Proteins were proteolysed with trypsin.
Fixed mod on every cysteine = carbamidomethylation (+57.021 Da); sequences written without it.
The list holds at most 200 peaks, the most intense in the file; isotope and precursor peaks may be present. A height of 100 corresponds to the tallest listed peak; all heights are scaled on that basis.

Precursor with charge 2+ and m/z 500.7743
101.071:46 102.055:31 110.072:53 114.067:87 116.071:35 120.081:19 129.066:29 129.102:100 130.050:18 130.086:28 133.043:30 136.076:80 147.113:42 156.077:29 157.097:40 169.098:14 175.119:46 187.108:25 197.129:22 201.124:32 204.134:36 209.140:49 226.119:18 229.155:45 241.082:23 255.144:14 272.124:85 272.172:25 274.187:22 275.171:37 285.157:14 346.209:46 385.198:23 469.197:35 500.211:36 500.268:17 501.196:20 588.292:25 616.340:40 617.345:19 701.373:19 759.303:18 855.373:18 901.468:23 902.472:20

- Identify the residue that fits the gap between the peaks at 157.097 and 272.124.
  Gap: 115.027 | Match: aspartate (D) | Residue mass: 115.027

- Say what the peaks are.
  129.10 a2, 130.09 y1-NH3, 147.11 y1, 157.10 b2, 187.11 y2-NH3, 204.13 y2, 272.12 b3, 275.17 y3, 285.16 internal LGN, 346.21 y4, 616.34 y7, 617.35 y7 iso1, 901.47 y10, 902.47 y10 iso1

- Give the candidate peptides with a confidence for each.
  VGDLGNVAAGK
Confidence in the match: 99%